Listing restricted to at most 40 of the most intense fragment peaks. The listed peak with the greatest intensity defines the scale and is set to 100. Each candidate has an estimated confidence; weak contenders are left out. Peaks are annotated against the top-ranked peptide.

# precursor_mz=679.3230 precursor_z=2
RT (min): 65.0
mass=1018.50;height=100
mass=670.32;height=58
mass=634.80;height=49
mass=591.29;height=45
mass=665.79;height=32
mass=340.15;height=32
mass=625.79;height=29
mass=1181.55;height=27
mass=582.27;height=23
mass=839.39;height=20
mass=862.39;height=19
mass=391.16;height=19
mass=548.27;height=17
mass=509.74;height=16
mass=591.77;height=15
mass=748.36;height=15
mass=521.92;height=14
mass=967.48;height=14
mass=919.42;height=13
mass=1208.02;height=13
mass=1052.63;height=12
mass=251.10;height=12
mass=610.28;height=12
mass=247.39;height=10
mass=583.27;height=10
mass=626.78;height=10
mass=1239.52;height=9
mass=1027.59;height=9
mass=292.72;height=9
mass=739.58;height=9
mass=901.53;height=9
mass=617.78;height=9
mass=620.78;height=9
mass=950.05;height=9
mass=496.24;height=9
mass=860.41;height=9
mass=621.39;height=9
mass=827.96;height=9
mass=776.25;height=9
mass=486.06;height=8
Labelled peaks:
- internal YS, 251.10
- y3+, 340.15
- b4+, 391.16
- y5+, 496.24
- y11++, 548.27
- b11-H2O++, 582.27
- y6+, 610.28
- b12-H2O++, 625.79
- b12++, 634.80
- precursor-H2O++, 670.32
- b7+, 748.36
- y8+, 839.39
- b9+, 919.42
- y9+, 967.48
- b10+, 1018.50
- b11+, 1181.55
Candidate peptides: {"DFGAKTQNGVYSA": "near certain, 99%"}
Modified residues: none; Formula: C59H88N16O21; Calculated monoisotopic mass: 1356.6310 Da; Cleavages seen: 9 of 12; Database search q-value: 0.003; Taxon: Homo sapiens

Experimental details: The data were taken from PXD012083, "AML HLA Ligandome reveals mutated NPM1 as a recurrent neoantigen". Origin (species): Homo sapiens. Recorded for this sample: material: peripheral blood mononuclear cells; clinical group: acute myeloid leukemia; extract: HLA-bound peptides (immunoprecipitation). Sample preparation did not include digestion with a protease. Acquired with CID fragmentation.